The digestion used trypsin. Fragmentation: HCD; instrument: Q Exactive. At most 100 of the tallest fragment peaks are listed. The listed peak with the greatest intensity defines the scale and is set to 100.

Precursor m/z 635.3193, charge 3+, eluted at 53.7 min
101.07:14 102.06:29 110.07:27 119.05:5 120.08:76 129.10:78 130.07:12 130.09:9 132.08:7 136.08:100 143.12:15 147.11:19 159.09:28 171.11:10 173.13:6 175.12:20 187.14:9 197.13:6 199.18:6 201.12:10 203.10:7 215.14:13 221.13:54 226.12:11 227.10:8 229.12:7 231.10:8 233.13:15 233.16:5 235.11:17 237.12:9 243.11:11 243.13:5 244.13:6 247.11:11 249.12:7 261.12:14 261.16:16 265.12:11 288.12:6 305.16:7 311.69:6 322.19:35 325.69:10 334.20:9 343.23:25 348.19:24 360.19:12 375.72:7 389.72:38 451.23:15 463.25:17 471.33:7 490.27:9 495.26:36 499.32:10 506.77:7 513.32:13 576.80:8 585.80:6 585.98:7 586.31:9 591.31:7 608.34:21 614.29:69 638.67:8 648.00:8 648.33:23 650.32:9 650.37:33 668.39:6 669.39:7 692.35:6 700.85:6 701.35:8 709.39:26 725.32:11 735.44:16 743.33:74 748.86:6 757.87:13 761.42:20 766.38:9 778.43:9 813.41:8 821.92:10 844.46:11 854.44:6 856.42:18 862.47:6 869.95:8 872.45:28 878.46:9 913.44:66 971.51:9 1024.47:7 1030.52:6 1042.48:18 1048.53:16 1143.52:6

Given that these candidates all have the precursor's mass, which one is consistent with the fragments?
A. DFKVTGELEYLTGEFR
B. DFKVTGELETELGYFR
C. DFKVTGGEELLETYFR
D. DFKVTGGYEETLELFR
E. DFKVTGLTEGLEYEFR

Answer: E
For the b and y ions, the match counts are 7 for A, 6 for B, 7 for C, 8 for D and 16 for E.

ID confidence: secure
Assigned peaks:
102.06 → imm(E)
120.08 → imm(F)
136.08 → imm(Y)
175.12 → y1+
226.12 → y3++
235.11 → a2+
237.12 → b4-NH3++
288.12 → int. TEG
305.16 → y2-NH3+
322.19 → y2+
451.23 → y3+
490.27 → b4+
591.31 → b5+
614.29 → y4+
648.33 → b6+
725.32 → y5-H2O+
743.33 → y5+
748.86 → y13-NH3++
761.42 → b7+
844.46 → b8-H2O+
856.42 → y6+
862.47 → b8+
913.44 → y7+
1024.47 → y8-H2O+
1030.52 → b10-H2O+
1042.48 → y8+
1048.53 → b10+
1143.52 → y9+